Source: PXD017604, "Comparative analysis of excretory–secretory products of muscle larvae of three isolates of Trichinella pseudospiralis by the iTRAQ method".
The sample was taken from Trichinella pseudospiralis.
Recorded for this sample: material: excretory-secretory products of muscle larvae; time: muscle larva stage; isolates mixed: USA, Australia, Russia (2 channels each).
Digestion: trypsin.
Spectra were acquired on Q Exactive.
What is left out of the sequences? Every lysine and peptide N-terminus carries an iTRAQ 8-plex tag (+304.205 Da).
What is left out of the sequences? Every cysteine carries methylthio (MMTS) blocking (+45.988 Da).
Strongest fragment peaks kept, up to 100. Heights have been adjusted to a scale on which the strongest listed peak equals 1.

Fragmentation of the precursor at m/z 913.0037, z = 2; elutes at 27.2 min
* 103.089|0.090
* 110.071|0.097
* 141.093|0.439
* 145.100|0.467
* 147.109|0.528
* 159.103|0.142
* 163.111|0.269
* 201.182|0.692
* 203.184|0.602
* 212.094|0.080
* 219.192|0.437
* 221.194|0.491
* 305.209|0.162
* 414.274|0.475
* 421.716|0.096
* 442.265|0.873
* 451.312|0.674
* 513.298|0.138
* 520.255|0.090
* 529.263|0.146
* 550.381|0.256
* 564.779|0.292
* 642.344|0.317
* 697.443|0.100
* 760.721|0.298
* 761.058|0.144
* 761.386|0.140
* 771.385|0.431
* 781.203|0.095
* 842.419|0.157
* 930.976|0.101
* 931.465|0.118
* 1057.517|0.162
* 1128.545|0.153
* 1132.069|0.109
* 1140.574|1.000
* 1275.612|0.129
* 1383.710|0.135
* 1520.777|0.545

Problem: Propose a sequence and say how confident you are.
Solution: HAEEASQAFVK
Certainty: near certain, 99%
Close rivals: none found

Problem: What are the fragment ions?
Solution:
* 110.071 = H immonium
* 305.209 = cleaved tag
* 414.274 = a1
* 421.716 = b5++
* 442.265 = b1
* 451.312 = y1
* 513.298 = b2
* 520.255 = b7-H2O++
* 529.263 = b7++
* 550.381 = y2
* 564.779 = b8++
* 642.344 = b3
* 697.443 = y3
* 771.385 = b4
* 842.419 = b5
* 1057.517 = b7
* 1128.545 = b8
* 1275.612 = b9
* 1383.710 = y10